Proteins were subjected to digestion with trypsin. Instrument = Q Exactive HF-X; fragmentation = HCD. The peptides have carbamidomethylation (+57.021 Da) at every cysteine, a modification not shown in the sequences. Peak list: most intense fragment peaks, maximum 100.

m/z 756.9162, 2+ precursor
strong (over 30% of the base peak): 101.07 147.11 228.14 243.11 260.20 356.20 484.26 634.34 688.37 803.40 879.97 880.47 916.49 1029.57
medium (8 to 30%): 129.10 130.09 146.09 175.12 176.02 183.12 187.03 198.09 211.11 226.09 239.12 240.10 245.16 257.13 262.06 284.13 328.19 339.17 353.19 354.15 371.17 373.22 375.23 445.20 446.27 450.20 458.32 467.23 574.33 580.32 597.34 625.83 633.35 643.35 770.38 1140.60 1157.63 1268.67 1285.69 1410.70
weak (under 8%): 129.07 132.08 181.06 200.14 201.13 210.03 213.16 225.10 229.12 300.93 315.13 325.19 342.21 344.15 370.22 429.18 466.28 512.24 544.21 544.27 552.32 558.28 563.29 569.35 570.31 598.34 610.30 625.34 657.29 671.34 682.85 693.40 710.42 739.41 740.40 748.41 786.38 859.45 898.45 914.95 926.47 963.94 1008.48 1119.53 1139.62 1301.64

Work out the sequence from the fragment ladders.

The precursor appears at m/z 756.9162 with charge 2+; its neutral mass is 1511.818 Da.

y-ion ladder, read starting at the C-terminus, from H2O plus a proton (19.018):
y1 147.11: +128.09 = K
y2 260.20: +113.09 = L/I
y3 375.23: +115.03 = D
y4 446.27: +71.04 = A
y5 574.33: +128.06 = Q
y6 688.37: +114.04 = N
y7 803.40: +115.03 = D
y8 916.49: +113.09 = L/I
y9 1029.57: +113.08 = L/I
y10 1157.63: +128.06 = Q
y11 1285.69: +128.06 = Q
Step from the final y ion to the whole peptide (MH+): 227.14 = a gap (could be A + R, or L/I + N, or Q + V, in either order)

Reading the b ions from the N-terminus, with a proton (1.007) as the start:
b2 228.14: +227.13 = a gap (could be A + R, or L/I + N, or Q + V, in either order)
b3 356.20: +128.06 = Q
b4 484.26: +128.06 = Q
b5 597.34: +113.08 = L/I
b6 710.42: +113.08 = L/I

Putting the steps together: <227.13>QQLLDNQADLK. This is not a full sequence. L is written for L/I.

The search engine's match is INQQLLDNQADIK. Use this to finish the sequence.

- IN: calculated 227.127, observed 227.13
Peptide mass: 1511.794 Da (calculated).

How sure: confident
Assignments: imm(Q) at 101.07, y1-18 at 129.10, y1-17 at 130.09, y1 at 147.11, a2 at 200.14, b2-17 at 211.11, b2 at 228.14, int(NQ) at 243.11, int(QQ) at 257.13, y2 at 260.20, int(QAD) at 315.13, b3-17 at 339.17, int(LLD) at 342.21, b3 at 356.20, int(QQL) at 370.22, int(NQQ) at 371.17, y3 at 375.23, int(DNQA) at 429.18, y4 at 446.27, b4-17 at 467.23, b4 at 484.26, y10-18^2 at 570.31, y5 at 574.33, b5-17 at 580.32, b5 at 597.34, y11-18^2 at 634.34, y11^2 at 643.35, y6-17 at 671.34, y6 at 688.37, b6-17 at 693.40, b6 at 710.42, p-17^2 at 748.41, y7-17 at 786.38, y7 at 803.40, y8 at 916.49, y9 at 1029.57, y10-18 at 1139.62, y10-17 at 1140.60, y10 at 1157.63, y11-17 at 1268.67, y11 at 1285.69